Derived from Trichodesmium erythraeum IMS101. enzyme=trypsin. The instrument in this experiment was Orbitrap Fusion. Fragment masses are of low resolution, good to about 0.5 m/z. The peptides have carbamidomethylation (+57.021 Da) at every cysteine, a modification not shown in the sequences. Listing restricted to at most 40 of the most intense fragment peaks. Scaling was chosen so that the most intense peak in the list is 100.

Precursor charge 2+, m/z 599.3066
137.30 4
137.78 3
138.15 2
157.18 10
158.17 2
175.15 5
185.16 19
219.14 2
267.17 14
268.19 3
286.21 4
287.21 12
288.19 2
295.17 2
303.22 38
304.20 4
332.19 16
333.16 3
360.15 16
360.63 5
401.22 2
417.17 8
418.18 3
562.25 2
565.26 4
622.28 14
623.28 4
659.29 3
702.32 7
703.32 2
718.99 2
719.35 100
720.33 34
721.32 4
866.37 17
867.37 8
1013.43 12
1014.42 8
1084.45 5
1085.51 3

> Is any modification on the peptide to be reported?
No, nothing to report.

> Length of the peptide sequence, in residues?
10 residues in total.

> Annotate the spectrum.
{"y1 +R": 175.15, "y2 +Q": 303.22, "y3 +D": 418.18, "y4 +F": 565.26, "y5 +G": 622.28, "y6 +P": 719.35, "y6^2": 360.15, "y7 +F": 866.37, "y8 +F": 1013.43, "y9 +A": 1084.45, "b2 +LA": 185.16, "b3 +F": 332.19, "y2-NH3": 286.21, "y3-NH3": 401.22, "y6-NH3": 702.32, "a2 or y1-H2O": 157.18, "y5 isotope": 623.28, "y6-NH3 isotope": 703.32, "y6 isotope": 720.33, "y7 isotope": 867.37, "y8 isotope": 1014.42, "y9 isotope": 1085.51}

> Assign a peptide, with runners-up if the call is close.
LAFFPGFDQR, probability 0.99

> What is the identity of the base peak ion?
What appears at m/z 719.35 is y6, namely the last 6 residues (PGFDQR), charge 1+.

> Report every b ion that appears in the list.
b2 and b3.

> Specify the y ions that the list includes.
y1, y2, y3, y4, y5, y6, y7, y8 and y9.

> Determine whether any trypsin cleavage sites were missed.
Missed cleavages: none.